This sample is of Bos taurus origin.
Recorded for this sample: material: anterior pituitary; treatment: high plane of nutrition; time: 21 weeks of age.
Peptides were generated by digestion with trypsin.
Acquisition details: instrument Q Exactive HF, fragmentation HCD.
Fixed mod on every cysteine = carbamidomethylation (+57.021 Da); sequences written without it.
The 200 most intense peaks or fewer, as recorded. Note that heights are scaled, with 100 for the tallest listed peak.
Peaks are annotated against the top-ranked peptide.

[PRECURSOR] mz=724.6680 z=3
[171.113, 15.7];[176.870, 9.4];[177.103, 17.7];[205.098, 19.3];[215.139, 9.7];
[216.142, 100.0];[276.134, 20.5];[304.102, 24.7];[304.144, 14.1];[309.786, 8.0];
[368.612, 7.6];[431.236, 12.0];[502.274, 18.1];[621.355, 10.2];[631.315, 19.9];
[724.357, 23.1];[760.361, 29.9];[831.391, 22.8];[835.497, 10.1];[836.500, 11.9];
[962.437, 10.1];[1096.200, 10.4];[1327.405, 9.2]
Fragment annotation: y3 = 431.236, y4 = 502.274, y5 = 631.315, y6 = 760.361, y7 = 831.391, y8 = 962.437, b2 = 205.098, b3 = 276.134, a2 = 177.103, internal AV = 171.113
Putative peptide: GFAVLEYETAEMAEEAQQR (confidence 90%)
Chemical formula: C93H142N24O34S | Calculated mass: 2170.9841 Da | Share of listed intensity explained: 43% | Bond coverage: 8 of 18 | Measured neutral mass: 2170.982 Da | Order not shown by the fragments: G1-F2, V4-E11, Q17-R19